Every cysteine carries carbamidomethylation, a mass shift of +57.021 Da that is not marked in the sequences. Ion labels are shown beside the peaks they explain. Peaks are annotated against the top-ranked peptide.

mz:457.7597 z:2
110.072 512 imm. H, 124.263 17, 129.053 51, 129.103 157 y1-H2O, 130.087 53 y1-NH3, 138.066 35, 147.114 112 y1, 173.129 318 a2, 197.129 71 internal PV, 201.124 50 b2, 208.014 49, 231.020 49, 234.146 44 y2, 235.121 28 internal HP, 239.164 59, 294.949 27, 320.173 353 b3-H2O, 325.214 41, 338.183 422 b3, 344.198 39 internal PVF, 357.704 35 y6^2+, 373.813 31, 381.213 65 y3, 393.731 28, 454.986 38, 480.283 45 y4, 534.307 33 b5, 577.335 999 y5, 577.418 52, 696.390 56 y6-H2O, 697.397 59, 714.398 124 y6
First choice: SLHPVFSK
Estimated confidence: secure
Could also be: none in contention
Theoretical neutral mass: 913.5022 Da
Error: +2.9 ppm
Explained intensity: 87%
Bonds covered: 6 of 7
Measured neutral mass: 913.505 Da

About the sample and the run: Taxon: Homo sapiens. Fragmentation: HCD.